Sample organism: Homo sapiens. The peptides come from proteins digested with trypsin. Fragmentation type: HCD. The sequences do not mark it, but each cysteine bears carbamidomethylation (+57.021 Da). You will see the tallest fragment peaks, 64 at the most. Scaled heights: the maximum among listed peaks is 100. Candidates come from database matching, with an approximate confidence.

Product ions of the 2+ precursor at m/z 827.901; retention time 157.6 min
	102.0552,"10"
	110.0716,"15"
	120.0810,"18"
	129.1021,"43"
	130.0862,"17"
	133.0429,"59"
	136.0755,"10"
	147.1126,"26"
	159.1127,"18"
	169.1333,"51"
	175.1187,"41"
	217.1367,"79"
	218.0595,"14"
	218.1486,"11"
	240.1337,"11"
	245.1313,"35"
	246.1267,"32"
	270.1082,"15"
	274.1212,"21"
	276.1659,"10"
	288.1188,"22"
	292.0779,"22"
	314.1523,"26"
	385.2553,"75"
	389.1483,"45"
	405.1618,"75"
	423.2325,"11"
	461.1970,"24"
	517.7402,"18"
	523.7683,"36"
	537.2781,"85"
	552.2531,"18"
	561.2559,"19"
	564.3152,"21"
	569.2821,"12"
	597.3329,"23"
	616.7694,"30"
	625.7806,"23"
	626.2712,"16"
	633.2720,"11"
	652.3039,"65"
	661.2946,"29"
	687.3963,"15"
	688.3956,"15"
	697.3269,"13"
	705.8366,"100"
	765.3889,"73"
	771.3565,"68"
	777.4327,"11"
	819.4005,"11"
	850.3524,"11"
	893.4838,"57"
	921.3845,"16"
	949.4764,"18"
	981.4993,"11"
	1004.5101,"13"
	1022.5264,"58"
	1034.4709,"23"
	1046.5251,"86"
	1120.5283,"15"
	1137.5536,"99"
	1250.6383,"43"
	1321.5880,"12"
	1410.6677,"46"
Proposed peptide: IMCLDEKIDNFTR
Posterior probability: 99%
Other possibilities: nothing close
Molecular formula: C70H115N19O23S2 | Monoisotopic mass: 1653.7855 Da | Explained intensity: 59% | Protein match: Testis-specific gene 10 protein (TSGA10, Q9BZW7) | Location: 235-247 | Protein's organism: Homo sapiens | Order taken from the database: none
Peak annotations:
m/z 175.1187: y1
m/z 276.1659: y2
m/z 423.2325: y3
m/z 537.2781: y4
m/z 652.3039: y5
m/z 765.3889: y6
m/z 893.4838: y7
m/z 1022.5264: y8
m/z 1137.5536: y9
m/z 569.2821: y9²⁺
m/z 1250.6383: y10
m/z 1410.6677: y11
m/z 705.8366: y11²⁺
m/z 771.3565: y12²⁺
m/z 245.1313: b2
m/z 405.1618: b3
m/z 633.2720: b5
m/z 1004.5101: y8-H2O
m/z 1120.5283: y9-NH3
m/z 697.3269: y11-NH3²⁺
m/z 217.1367: a2
m/z 246.1267: int CL-CO
m/z 274.1212: int CL
m/z 292.0779: int MC
m/z 389.1483: int CLD
m/z 102.0552: imm(E)
m/z 120.0810: imm(F)
m/z 133.0429: imm(C(cam))